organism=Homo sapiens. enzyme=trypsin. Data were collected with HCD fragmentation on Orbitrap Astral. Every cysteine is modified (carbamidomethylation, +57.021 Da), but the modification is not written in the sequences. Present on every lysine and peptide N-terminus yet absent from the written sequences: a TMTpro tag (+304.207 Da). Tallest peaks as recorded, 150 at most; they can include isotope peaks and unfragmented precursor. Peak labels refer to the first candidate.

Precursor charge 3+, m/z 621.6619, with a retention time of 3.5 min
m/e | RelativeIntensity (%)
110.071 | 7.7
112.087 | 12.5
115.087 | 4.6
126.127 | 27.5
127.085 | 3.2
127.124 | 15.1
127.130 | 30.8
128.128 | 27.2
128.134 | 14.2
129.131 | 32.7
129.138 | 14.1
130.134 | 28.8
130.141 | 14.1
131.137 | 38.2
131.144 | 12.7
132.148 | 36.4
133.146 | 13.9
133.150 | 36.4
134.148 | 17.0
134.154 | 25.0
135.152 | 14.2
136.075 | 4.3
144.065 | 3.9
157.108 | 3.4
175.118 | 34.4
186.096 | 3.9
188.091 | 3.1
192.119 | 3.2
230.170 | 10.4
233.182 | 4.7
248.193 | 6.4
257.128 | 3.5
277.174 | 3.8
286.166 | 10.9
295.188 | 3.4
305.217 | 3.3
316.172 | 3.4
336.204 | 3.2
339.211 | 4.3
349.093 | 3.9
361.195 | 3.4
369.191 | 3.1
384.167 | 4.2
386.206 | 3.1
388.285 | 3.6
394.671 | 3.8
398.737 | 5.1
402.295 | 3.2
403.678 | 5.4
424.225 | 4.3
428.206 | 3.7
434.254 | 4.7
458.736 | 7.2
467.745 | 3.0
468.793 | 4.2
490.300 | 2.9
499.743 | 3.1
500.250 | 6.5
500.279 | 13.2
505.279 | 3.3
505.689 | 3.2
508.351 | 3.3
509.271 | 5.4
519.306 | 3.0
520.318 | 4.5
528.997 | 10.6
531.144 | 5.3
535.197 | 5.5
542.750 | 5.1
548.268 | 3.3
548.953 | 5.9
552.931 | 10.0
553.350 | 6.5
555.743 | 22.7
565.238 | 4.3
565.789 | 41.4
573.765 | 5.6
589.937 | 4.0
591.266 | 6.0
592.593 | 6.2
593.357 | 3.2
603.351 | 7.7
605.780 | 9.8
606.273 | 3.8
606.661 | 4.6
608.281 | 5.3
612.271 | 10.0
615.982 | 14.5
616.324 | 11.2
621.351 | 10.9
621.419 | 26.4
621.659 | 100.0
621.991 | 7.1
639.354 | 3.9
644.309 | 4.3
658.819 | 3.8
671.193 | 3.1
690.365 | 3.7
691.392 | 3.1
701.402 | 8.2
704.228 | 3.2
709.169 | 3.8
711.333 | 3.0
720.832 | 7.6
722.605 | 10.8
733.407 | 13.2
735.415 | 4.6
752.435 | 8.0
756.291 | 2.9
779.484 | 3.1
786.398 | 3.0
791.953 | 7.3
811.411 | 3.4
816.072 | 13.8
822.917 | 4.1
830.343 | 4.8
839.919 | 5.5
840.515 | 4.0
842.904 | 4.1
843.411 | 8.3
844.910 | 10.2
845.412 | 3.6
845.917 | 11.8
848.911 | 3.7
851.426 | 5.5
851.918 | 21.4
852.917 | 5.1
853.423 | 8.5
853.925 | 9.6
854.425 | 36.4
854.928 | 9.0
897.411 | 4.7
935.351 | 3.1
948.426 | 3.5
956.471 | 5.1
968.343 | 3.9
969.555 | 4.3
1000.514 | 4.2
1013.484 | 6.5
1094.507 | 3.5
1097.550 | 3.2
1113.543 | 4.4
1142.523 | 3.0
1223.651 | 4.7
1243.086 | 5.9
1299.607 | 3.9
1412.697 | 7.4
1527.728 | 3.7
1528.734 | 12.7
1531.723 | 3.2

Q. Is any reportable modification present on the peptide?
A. No.

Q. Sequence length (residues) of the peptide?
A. A total of 13 residues.

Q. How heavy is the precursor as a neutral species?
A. Neutral mass: 1861.964 Da; formula: (m/z − 1.00728) × 3.

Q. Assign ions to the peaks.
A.
112.087 → immonium R-NH3
126.127 → reporter ion
127.124 → reporter ion
127.130 → reporter ion
128.128 → reporter ion
128.134 → reporter ion
129.131 → reporter ion
129.138 → reporter ion
130.134 → reporter ion
130.141 → reporter ion
131.137 → reporter ion
131.144 → reporter ion
132.148 → reporter ion
133.146 → reporter ion
133.150 → reporter ion
134.148 → reporter ion
134.154 → reporter ion
135.152 → reporter ion
157.108 → y1-H2O
175.118 → y1
386.206 → y3-NH3
434.254 → b1
500.250 → y8-NH3²⁺
500.279 → y4
565.789 → y9²⁺
615.982 → p-NH3³⁺
621.659 → p³⁺
621.991 → p³⁺ iso1
639.354 → y5-NH3
658.819 → y11²⁺
733.407 → b4
752.435 → y6-NH3
1094.507 → b7
1113.543 → y9-NH3
1299.607 → y11-NH3
1412.697 → y12-NH3

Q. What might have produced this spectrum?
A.
- ELADNSCLRPIDR (0.99)

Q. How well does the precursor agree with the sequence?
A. The m/z should be 621.6620 in theory, so the error is -0.1 ppm.

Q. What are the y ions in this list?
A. y1, y4, y9 and y11.